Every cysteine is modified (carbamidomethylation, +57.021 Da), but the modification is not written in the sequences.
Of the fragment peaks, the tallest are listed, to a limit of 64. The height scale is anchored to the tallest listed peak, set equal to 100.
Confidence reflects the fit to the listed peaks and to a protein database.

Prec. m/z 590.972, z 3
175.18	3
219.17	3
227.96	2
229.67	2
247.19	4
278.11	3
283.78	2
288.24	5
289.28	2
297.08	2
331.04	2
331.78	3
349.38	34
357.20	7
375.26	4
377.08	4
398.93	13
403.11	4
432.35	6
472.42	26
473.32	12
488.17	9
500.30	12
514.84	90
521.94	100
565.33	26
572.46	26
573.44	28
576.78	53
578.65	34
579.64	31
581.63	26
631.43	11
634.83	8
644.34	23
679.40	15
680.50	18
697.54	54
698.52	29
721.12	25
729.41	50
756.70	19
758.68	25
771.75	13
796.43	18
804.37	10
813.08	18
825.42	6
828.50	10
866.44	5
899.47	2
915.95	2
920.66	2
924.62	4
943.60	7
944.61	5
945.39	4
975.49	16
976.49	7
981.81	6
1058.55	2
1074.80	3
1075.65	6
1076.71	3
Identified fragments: y4+ 432.35 | y6+ 697.54 | y6++ 349.38 | y7+ 796.43 | y7++ 398.93 | y8+ 943.60 | y9++ 521.94 | y13++ 758.68 | b3+ 357.20 | b6+ 729.41 | b7+ 828.50 | b8+ 975.49 | b8++ 488.17 | b12++ 721.12 | b13++ 756.70 | b14++ 813.08 | y6-H2O+ 679.40 | y6-NH3+ 680.50 | y8++ or y12+++ 472.42 | b14-H2O++ or b14-NH3++ 804.37 | y6+ iso1 698.52 | y8+ iso1 944.61 | b8+ iso1 976.49
Peptide: (+26.02)-NDTKEDVFVHQTAIK - 90%
Modified residues: an acetaldehyde adduct on the N-terminus
Calculated monoisotopic mass: 1769.8948 Da
Explained intensity: 52%
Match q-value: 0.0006
Neutral mass: 1769.894 Da
Order not fixed by the main ion series: N1-D2, K4-D6, H10-Q11

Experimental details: The sample was prepared from Homo sapiens. Conditions of this sample: strain: MCF-7; material: cells; extract: immunoprecipitate, in-gel trypsin digest. The digest was prepared with trypsin. Low-resolution MS/MS; allow 0.5 m/z on fragment masses.